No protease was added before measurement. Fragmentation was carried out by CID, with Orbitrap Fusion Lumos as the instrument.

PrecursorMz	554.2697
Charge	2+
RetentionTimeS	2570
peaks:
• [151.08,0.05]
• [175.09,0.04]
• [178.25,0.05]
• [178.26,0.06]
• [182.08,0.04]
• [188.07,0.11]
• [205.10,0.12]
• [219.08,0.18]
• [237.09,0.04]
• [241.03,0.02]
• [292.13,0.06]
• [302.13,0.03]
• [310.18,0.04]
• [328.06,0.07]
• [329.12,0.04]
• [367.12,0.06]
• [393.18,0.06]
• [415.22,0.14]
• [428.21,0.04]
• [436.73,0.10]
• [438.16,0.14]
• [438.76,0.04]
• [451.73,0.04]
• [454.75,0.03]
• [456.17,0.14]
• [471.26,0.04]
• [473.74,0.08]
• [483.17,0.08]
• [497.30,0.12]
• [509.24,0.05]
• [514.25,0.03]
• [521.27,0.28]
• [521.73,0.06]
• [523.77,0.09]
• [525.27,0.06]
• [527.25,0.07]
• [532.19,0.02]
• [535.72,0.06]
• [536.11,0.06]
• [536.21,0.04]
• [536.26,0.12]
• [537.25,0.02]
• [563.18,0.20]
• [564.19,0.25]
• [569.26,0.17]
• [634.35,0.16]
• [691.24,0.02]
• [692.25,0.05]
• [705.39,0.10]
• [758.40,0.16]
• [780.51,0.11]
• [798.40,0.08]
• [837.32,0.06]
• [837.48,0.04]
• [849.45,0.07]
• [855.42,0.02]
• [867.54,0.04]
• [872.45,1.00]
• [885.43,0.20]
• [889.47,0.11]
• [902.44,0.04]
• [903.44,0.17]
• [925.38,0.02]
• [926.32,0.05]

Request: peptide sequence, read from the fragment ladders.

The precursor appears at m/z 554.2697 with charge 2+; its neutral mass is 1106.525 Da.

y series (read from the C-terminus; start 19.018, water plus a proton):
y1 205.10: +186.08 = W
y2 292.13: +87.03 = S
y3 393.18: +101.05 = T
y4 521.27: +128.09 = K
y5 634.35: +113.08 = L/I
y6 705.39: +71.04 = A
y8 849.45: +144.06 = possibly G + S (order not shown)
Last y ion to whole peptide (MH+): 258.08 = possibly E + E

These singly charged ions give only part of the sequence: [gap 258.08][gap 144.06]ALKTSW. L = Leu or Ile.

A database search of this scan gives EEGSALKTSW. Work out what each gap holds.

EE accounts for the 258.08 gap (calc. 258.085).
GS accounts for the 144.06 gap (calc. 144.053).
Total: 1106.524 Da calculated, 1106.525 Da from the precursor.

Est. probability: 0.99
Annotation: 205.10: y1, 292.13: y2, 393.18: y3, 456.17: b5-H2O, 521.27: y4, 569.26: b6-H2O, 634.35: y5, 705.39: y6, 798.40: b8-H2O, 849.45: y8, 885.43: b9-H2O, 903.44: b9